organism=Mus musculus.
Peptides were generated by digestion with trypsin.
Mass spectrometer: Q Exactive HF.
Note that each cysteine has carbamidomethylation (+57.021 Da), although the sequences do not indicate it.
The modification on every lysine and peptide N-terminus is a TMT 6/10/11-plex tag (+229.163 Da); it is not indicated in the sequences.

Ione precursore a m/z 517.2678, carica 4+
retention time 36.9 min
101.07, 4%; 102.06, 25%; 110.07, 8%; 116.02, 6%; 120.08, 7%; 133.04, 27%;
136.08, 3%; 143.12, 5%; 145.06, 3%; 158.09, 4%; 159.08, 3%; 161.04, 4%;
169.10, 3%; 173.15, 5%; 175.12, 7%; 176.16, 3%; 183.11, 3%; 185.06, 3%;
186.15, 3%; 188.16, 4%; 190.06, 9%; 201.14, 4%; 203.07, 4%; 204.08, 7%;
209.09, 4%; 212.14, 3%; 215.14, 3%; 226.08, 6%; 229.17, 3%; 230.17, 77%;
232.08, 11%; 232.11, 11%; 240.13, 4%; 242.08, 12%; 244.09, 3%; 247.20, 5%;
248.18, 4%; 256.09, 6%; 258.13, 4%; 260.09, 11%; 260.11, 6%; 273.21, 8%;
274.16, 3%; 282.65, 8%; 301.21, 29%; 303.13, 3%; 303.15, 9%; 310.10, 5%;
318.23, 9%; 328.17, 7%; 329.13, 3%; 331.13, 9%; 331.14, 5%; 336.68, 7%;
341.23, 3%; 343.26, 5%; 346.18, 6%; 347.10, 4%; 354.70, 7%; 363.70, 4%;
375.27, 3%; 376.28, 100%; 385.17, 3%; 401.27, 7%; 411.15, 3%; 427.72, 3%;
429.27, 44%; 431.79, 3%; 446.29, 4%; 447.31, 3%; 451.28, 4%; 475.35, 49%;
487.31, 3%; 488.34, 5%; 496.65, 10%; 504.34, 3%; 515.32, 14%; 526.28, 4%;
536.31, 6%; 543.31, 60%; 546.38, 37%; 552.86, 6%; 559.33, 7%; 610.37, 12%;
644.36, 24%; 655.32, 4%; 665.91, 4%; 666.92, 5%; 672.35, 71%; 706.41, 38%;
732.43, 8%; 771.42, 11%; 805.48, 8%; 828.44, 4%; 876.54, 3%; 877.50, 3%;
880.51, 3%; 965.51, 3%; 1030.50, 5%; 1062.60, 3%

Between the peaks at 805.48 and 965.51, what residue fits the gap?
A residue mass of 160.03, that of cysteine (C) with carbamidomethylation, matches the observed gap of 160.03.

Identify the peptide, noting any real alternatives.
AQNEVGSDACVCAVK - 99%

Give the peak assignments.
imm(Q): 101.07
imm(E): 102.06
imm(C(cam)): 133.04
int(GS): 145.06
int(SD-H2O): 185.06
int(SD): 203.07
int(AC-CO): 204.08
int(NE-H2O): 226.08
intact tag: 230.17
int(AC): 232.08
int(CV-CO): 232.11
int(GSD-H2O): 242.08
int(NE): 244.09
int(GSD): 260.09
int(CV): 260.11
a1: 273.21
b1: 301.21
int(GSDA): 331.13
int(ACV): 331.14
int(DAC): 347.10
y1: 376.28
a2: 401.27
b2: 429.27
y2: 475.35
a3: 515.32
b3-NH3: 526.28
b3: 543.31
y3: 546.38
a4: 644.36
b4-NH3: 655.32
b4: 672.35
y4: 706.41
b5: 771.42
y5: 805.48
b6: 828.44
y6: 965.51
b8: 1030.50